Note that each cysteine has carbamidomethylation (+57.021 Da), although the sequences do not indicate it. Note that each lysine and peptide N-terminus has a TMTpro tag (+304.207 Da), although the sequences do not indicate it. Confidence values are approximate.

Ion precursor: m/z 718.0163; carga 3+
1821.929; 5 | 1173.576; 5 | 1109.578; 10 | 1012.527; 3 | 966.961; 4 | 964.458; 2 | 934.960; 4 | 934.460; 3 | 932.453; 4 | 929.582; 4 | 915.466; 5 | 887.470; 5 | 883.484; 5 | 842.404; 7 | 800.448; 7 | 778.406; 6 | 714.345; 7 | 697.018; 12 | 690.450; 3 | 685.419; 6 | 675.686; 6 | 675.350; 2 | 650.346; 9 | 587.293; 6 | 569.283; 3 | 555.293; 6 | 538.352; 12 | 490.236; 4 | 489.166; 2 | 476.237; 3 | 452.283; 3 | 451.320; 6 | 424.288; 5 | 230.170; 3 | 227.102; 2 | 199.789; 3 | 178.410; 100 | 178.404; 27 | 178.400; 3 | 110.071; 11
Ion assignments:
451.32	y1
538.35	y2
685.42	y3
800.45	y4
1173.58	y7
587.29	y7^2+
452.28	b1
714.35	b3
842.40	b4
490.24	b5^2+
883.48	y5-CH4SO
1012.53	y6-CH4SO
1109.58	y7-CH4SO
555.29	y7-CH4SO^2+
650.35	b3-CH4SO
778.41	b4-CH4SO
915.47	b5-CH4SO
424.29	a1
489.17	internal PEM(+15.99)D
110.07	immonium H
Leading candidate: FM(+15.99)DQHPEM(+15.99)DFSK, probability 0.99
Modified residues: oxidation on M2 and oxidation on M8 | Elemental formula: C82[13C]14H144N18[15N]4O29S2 | Calculated mass: 2151.0262 Da | Share of listed intensity explained: 39% | Backbone bonds with an ion: 8 of 11 | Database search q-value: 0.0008 | From protein: Nuclear migration protein nudC (NUDC, Q9Y266) | Protein's organism: Homo sapiens | Order taken from the database: M2-D3, P6-M8

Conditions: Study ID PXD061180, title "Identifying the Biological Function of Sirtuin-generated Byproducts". Biological source: Homo sapiens. Recorded for this sample: strain: HCT116; material: cell lysate; extract: soluble fraction after 48-58 °C heat gradient; multiplexed treatments: water control, O-acetyl-ADP-ribose, ADP-ribose, nicotinamide, NAD, AMP (1 mM each). Enzyme: trypsin. Fragmentation by HCD; spectra measured on Orbitrap Fusion Lumos.